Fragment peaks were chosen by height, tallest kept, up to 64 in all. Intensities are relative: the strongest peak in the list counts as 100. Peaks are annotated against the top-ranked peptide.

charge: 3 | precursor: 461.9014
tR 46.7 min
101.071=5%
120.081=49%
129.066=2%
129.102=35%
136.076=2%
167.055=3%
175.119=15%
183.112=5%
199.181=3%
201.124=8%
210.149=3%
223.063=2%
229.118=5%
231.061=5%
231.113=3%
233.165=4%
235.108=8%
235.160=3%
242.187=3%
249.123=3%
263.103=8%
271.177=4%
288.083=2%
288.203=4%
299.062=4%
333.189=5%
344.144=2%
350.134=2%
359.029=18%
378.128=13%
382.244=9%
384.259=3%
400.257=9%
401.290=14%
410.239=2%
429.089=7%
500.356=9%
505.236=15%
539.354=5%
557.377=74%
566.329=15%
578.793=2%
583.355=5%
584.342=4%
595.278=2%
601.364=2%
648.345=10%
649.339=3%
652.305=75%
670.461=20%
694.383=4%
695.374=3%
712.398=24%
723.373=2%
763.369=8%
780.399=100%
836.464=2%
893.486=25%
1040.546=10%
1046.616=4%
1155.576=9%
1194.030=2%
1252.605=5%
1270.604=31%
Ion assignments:
* 175.119 = y1+ +R
* 333.189 = y3+ +TG
* 505.236 = y4+ +D[Carbamidomethyl]
* 652.305 = y5+ +F
* 780.399 = y6+ +K
* 893.486 = y7+ +I
* 1040.546 = y8+ +F
* 1155.576 = y9+ +D
* 1270.604 = y10+ +D
* 229.118 = b2+ +ID
* 344.144 = b3+ +D
* 763.369 = y6-NH3+
* 1252.605 = y10-H2O+
* 201.124 = a2+
* 231.061 = int DD
* 235.108 = int DF-CO
* 242.187 = int IK
* 263.103 = int DF
* 378.128 = int DDF
* 120.081 = imm. F
Interpretation: IDDFIKFD[Carbamidomethyl]TGR [0.90]
Modifications: carbamidomethylation on D8; Molecular formula: C62H94N16O20; Precursor mass error: -0.5 ppm; Stretches of unproven order: T9-G10

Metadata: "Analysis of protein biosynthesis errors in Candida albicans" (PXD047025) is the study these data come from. Species: Candida albicans. Sample conditions: strain: T0; genotype: wild type; material: cells; medium: YPD; time: exponential phase (OD 1.0-1.5). The digest was prepared with trypsin. The instrument was Q Exactive.